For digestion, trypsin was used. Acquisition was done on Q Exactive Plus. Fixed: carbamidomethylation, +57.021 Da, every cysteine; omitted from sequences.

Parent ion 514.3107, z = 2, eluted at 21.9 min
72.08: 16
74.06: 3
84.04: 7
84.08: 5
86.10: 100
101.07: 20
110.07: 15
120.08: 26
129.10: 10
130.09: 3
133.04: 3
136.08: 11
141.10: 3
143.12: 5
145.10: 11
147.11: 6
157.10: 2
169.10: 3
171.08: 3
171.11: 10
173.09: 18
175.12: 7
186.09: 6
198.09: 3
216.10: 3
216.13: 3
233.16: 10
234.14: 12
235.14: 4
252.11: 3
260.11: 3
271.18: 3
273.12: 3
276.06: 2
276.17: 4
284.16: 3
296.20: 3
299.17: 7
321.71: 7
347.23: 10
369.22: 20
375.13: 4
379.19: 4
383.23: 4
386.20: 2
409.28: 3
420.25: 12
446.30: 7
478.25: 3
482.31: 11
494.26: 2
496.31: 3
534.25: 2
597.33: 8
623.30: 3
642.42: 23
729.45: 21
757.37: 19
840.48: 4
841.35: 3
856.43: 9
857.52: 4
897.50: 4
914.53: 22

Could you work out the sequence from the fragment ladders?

Charge 2+ and m/z 514.3107 put the neutral mass of the precursor at 1026.607 Da.

The y ions, taken from the C-terminus, build up from water plus a proton (19.018):
y1 147.11: +128.09 = K
y2 234.14: +87.03 = S
y3 347.23: +113.09 = L/I
y4 446.30: +99.07 = V
y6 642.42: +196.12 = a gap that fits P + V (order open)
y7 729.45: +87.03 = S
y9 914.53: +185.08 = a gap that fits A + N, or G + Q (order open)
Whole peptide (MH+) minus the last y ion: 113.08 = L/I

For the b series, read from the N-terminus and start from a proton (1.007):
b2 171.11: +170.10 = a gap that fits A + V, or G + L/I (order open)
b3 299.17: +128.06 = Q
b4 386.20: +87.03 = S

Joining the ladders at b 171.11 and y 914.53: 57.02 = G

These steps get as far as LGQS[gap 196.12]VLSK, leaving the gaps open. L is written for L/I.

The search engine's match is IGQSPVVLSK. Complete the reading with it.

- PV: calculated 196.121, observed 196.12
Total: 1026.607 Da calculated, 1026.607 Da from the precursor.

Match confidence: near certain
What each peak is:
72.08,immonium V
84.04,immonium Q-NH3
84.08,immonium K-NH3
86.10,immonium L/I
101.07,immonium Q
129.10,y1-H2O+
130.09,y1-NH3+
143.12,a2+
147.11,y1+
171.11,b2+
186.09,GQ internal
198.09,QS-H2O internal
216.10,QS internal
216.13,y2-H2O+
234.14,y2+
271.18,a3+
273.12,GQS internal
284.16,SPV internal
296.20,PVV internal
299.17,b3+
321.71,y6++
347.23,y3+
383.23,SPVV internal
386.20,b4+
409.28,PVVL internal
420.25,y8-H2O++
446.30,y4+
496.31,PVVLS internal
642.42,y6+
729.45,y7+
840.48,y8-NH3+
897.50,y9-NH3+
914.53,y9+
Likely co-fragmented peptide: TAVCDIPPR (2+), giving b2+ 173.09, y1+ 175.12, y3+ 369.22, y4+ 482.31, y5+ 597.33, y6+ 757.37, y7+ 856.43